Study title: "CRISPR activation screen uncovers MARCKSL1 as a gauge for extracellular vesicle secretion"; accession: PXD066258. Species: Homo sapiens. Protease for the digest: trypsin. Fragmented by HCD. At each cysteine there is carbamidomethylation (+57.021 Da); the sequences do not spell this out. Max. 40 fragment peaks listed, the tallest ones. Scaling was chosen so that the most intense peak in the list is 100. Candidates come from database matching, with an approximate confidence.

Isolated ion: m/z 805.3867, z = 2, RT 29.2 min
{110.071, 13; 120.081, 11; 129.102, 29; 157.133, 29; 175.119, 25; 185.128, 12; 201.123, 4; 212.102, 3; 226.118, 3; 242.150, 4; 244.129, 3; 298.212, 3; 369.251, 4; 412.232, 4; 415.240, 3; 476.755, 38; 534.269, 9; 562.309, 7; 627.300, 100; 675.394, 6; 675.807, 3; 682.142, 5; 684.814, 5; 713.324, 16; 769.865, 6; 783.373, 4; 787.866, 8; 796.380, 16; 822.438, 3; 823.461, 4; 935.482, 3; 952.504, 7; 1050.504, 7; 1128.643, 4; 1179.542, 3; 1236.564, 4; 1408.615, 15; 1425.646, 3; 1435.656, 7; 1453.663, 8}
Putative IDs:
1. AIGDGEDEMLFTRR | near certain, 99%
Chemical formula: C67H108N20O24S
Monoisotopic mass: 1608.7566 Da
Matched intensity: 78%
Backbone bonds with an ion: 8 of 13
Labelled peaks: y_1 at 175.119, y_6 at 823.461, y_7 at 952.504, y_7++ at 476.755, y_8++ at 534.269, y_10++ at 627.300, y_11++ at 684.814, y_12 at 1425.646, y_12++ at 713.324, y_13++ at 769.865, b_2 at 185.128, b_3 at 242.150, b_13 at 1435.656, y_3-NH3 at 415.240, y_4-NH3 at 562.309, y_5-NH3 at 675.394, y_7-NH3 at 935.482, y_8-NH3 at 1050.504, y_9-NH3 at 1179.542, y_10-NH3 at 1236.564, y_11-H2O++ at 675.807, y_12-NH3 at 1408.615, a_2 at 157.133, p-H2O++ at 796.380, imm F at 120.081